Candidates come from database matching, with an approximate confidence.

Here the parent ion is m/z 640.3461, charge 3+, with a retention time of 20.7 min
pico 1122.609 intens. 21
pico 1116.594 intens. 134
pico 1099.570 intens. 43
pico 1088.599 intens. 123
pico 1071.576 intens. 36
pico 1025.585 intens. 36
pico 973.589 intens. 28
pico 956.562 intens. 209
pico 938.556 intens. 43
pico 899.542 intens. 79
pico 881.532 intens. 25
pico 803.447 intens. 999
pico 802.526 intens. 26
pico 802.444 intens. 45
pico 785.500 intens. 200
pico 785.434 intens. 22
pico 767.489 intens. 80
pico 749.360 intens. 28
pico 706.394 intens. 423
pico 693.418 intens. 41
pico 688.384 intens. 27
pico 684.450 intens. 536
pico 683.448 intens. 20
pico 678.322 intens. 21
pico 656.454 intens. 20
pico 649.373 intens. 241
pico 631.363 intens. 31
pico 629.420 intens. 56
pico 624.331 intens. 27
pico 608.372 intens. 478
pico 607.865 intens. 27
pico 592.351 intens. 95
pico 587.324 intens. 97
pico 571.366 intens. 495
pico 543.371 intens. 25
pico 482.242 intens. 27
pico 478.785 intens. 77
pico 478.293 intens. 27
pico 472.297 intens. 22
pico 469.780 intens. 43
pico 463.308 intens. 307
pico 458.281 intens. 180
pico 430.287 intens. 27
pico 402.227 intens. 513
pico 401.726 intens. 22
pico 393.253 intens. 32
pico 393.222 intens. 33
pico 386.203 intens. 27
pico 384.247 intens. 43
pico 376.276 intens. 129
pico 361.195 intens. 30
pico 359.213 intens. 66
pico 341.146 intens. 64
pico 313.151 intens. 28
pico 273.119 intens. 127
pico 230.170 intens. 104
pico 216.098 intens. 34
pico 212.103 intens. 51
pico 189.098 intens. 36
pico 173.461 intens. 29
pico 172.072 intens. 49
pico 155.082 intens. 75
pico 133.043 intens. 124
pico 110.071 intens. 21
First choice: (tmt)-EVILTNGC(cam)PGGESK(tmt)
Estimated probability: 0.99
Chemical formula: C76[13C]8H141N19[15N]2O27S
Theoretical neutral mass: 1918.0236 Da
Bonds covered: 13 of 13
Source protein: Sperm acrosome membrane-associated protein 1 (SPACA1, Q9HBV2)
Species: Homo sapiens
Precursor neutral mass: 1918.016 Da
Order not fixed by the main ion series: none
Explained peaks:
pico 1122.609 intens. 21 ?
pico 1116.594 intens. 134 b8
pico 1099.570 intens. 43 b8-NH3
pico 1088.599 intens. 123 a8
pico 1071.576 intens. 36 ?
pico 1025.585 intens. 36 ?
pico 973.589 intens. 28 ?
pico 956.562 intens. 209 b7
pico 938.556 intens. 43 b7-H2O
pico 899.542 intens. 79 b6
pico 881.532 intens. 25 b6-H2O
pico 803.447 intens. 999 y6
pico 802.526 intens. 26 ?
pico 802.444 intens. 45 ?
pico 785.500 intens. 200 b5
pico 785.434 intens. 22 y6-H2O
pico 767.489 intens. 80 b5-H2O
pico 749.360 intens. 28 ?
pico 706.394 intens. 423 y5
pico 693.418 intens. 41 ?
pico 688.384 intens. 27 y5-H2O
pico 684.450 intens. 536 b4
pico 683.448 intens. 20 ?
pico 678.322 intens. 21 ?
pico 656.454 intens. 20 a4
pico 649.373 intens. 241 y4
pico 631.363 intens. 31 y4-H2O
pico 629.420 intens. 56 ?
pico 624.331 intens. 27 ?
pico 608.372 intens. 478 ?
pico 607.865 intens. 27 ?
pico 592.351 intens. 95 y3
pico 587.324 intens. 97 ?
pico 571.366 intens. 495 b3
pico 543.371 intens. 25 a3
pico 482.242 intens. 27 y7++
pico 478.785 intens. 77 ?
pico 478.293 intens. 27 ?
pico 472.297 intens. 22 ?
pico 469.780 intens. 43 ?
pico 463.308 intens. 307 y2
pico 458.281 intens. 180 b2
pico 430.287 intens. 27 a2
pico 402.227 intens. 513 y6++
pico 401.726 intens. 22 ?
pico 393.253 intens. 32 ?
pico 393.222 intens. 33 y6-H2O++
pico 386.203 intens. 27 LTNG internal
pico 384.247 intens. 43 ?
pico 376.276 intens. 129 y1
pico 361.195 intens. 30 ?
pico 359.213 intens. 66 b1
pico 341.146 intens. 64 PGGE internal
pico 313.151 intens. 28 ?
pico 273.119 intens. 127 TNG internal
pico 230.170 intens. 104 tag ion
pico 216.098 intens. 34 TN internal
pico 212.103 intens. 51 PGG internal
pico 189.098 intens. 36 ?
pico 173.461 intens. 29 ?
pico 172.072 intens. 49 NG internal
pico 155.082 intens. 75 PG internal
pico 133.043 intens. 124 immonium C(cam)
pico 110.071 intens. 21 ?

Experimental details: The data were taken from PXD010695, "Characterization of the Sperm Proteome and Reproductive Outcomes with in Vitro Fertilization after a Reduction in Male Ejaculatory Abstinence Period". The sample was sourced from Homo sapiens. Experimental condition: material: sperm from semen; clinical group: normal. Digest: trypsin. MS2 spectra: HCD, acquired on Orbitrap Fusion.